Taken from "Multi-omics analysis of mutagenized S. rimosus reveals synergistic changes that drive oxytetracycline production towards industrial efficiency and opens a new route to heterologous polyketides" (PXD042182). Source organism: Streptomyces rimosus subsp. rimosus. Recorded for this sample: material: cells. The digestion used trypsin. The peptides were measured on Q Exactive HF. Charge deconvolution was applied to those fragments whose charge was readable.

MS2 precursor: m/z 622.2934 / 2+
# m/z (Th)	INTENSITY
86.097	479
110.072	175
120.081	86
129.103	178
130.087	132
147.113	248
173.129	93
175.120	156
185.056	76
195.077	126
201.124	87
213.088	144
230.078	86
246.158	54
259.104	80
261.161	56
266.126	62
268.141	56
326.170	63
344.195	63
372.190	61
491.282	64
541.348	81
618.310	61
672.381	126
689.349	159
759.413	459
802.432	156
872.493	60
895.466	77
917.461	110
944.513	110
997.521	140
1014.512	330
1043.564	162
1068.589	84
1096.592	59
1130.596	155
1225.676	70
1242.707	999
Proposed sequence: DNPDLANEVEK
Conf.: 99%
Mods: none | Chemical formula: C51H82N14O22 | Calculated mass: 1242.5728 Da | Precursor mass error: -0.5 ppm | Intensity explained: 33% | Bond coverage: 6 of 10 | Protein: Protein RecA (recA, A0ABY3YXJ4) | Species: Streptomyces rimosus | Observed mass: 1242.572 Da
Explained peaks: 147.113 = y1; 618.310 = y5; 689.349 = y6; 802.432 = y7; 917.461 = y8; 1014.512 = y9; 230.078 = b2; 129.103 = y1-H2O; 130.087 = y1-NH3; 326.170 = internal PDL; 86.097 = immonium L/I